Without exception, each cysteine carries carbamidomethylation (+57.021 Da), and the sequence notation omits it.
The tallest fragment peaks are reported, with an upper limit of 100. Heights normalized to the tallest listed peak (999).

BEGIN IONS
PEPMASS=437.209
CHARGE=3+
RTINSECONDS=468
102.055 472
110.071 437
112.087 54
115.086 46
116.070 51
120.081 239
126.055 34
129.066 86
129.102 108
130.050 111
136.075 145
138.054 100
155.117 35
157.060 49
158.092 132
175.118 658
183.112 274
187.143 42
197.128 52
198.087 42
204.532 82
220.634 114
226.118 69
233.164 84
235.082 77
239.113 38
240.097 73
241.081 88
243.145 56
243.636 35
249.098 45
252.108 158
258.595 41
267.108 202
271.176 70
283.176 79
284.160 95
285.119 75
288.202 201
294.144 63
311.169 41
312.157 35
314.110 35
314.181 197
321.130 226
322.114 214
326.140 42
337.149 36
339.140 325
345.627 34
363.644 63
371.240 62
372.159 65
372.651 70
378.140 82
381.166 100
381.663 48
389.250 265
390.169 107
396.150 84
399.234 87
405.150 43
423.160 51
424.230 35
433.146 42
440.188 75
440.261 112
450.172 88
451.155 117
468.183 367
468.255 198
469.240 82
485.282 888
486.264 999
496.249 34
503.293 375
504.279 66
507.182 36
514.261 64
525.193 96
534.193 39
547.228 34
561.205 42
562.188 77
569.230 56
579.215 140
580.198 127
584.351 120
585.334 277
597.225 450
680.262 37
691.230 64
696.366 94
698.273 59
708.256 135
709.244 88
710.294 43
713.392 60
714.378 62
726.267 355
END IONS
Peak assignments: no assignments
Best hit: no reliable match

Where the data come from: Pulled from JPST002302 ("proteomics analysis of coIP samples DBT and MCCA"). Organism of origin: Mus musculus. For digestion, trypsin was used. Precursors were fragmented using HCD; instrument: Q Exactive.